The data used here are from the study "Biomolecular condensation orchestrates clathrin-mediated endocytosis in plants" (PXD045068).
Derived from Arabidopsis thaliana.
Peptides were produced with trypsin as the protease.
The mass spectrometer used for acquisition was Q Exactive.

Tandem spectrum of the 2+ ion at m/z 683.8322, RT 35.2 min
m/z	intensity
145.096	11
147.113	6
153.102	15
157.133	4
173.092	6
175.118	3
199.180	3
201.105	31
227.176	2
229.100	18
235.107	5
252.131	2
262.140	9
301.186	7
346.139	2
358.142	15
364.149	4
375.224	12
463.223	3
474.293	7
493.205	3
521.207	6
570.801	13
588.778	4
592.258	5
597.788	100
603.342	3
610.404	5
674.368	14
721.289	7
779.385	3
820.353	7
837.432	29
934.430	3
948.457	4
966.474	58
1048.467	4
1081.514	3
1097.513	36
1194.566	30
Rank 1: ATPMEYAEVLDK
Match probability: 99%
Not ruled out: none found
Modifications: none | Precursor error: +0.9 ppm | Backbone bonds with an ion: 10 of 11
Fragment assignments:
- 597.788: y10^2
- 966.474: y8
- 1097.513: y9
- 201.105: PM-CO internal
- 1194.566: y10
- 837.432: y7
- 229.100: PM internal
- 358.142: PME internal
- 674.368: y6
- 375.224: y3
- 145.096: a2
- 262.140: y2
- 721.289: PMEYAE internal
- 474.293: y4
- 173.092: b2
- 521.207: PMEY internal
- 147.113: y1
- 235.107: YA internal
- 948.457: y8-H2O
- 364.149: EYA internal
- 588.778: y10-H2O^2
- 603.342: y5
- 346.139: EYA-H2O internal
- 252.131: b3-H2O